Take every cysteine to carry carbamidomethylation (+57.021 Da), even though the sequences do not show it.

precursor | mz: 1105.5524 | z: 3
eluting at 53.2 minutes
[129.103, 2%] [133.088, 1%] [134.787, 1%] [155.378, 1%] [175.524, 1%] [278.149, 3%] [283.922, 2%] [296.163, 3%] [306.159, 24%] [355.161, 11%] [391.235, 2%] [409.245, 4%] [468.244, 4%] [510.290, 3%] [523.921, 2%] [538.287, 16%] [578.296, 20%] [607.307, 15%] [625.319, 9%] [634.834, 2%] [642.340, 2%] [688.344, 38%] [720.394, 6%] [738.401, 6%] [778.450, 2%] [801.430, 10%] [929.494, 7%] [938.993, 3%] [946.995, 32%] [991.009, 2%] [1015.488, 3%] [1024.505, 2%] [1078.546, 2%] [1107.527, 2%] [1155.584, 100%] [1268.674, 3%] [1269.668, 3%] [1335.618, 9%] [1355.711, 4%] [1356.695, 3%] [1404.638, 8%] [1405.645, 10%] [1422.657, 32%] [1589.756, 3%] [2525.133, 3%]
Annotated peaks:
| m/z | ion |
|---|---|
| 306.159 | y2+ |
| 688.344 | y6+ |
| 801.430 | y7+ |
| 929.494 | y8+ |
| 1155.584 | y10+ |
| 578.296 | y10++ |
| 1268.674 | y11+ |
| 634.834 | y11++ |
| 1355.711 | y12+ |
| 946.995 | y17++ |
| 1335.618 | b12+ |
| 1422.657 | b13+ |
| 1404.638 | b13-H2O+ |
| 1405.645 | b13-NH3+ |
| 278.149 | internal PPT-H2O |
| 296.163 | internal PPT |
| 355.161 | internal PEQ |
| 409.245 | internal PPTL |
| 468.244 | internal LPEQ |
| 538.287 | internal PPTLE |
| 625.319 | internal PPTLES |
| 1269.668 | y11+ isotope |
Interpretation: KLLQYGDMEEGASPPTLESLPEQLPVADMR
Conf.: probable, 90%
Runners-up: none
Elemental formula: C144H232N36O49S2
Calculated mass: 3313.6210 Da
Mass error: +4.3 ppm
Explained intensity: 83%
Backbone bonds with an ion: 9 of 29
Measured neutral mass: 3313.635 Da
Order taken from the database: K1-A12, P14-E18, P21-E22, P25-D28, M29-R30

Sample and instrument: In terms of species, the sample is from Homo sapiens. Fragmentation mode: HCD.